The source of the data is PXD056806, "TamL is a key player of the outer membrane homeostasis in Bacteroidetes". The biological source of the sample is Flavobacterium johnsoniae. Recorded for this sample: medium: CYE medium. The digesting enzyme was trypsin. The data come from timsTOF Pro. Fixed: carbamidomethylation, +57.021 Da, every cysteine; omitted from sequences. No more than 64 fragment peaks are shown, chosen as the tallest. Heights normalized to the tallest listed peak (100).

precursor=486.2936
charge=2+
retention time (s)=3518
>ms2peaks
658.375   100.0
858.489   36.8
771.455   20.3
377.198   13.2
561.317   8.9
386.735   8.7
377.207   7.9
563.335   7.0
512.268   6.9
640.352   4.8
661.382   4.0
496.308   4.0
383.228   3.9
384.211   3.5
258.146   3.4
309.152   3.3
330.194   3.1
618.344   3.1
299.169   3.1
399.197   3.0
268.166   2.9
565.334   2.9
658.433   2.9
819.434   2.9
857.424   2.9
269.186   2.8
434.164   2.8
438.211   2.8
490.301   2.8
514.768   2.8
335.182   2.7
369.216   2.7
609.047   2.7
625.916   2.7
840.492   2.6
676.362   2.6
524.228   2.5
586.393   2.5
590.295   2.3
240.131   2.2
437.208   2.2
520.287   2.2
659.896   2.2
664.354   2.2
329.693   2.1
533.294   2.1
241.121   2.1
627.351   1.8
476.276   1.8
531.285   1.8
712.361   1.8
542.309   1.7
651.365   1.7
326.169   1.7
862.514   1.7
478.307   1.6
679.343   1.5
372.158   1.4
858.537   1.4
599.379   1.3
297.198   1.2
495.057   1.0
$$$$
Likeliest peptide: ISLPALTEK, 0.99
Elemental formula: C44H78N10O14
Precursor error: +2.8 ppm
Observed mass: 970.573 Da
Peak labels: 658.375 y6 | 858.489 y8 | 771.455 y7 | 561.317 y5 | 377.207 y3 | 512.268 int. PALTE | 383.228 int. PALT | 258.146 y2-H2O | 840.492 y8-H2O | 329.693 y6++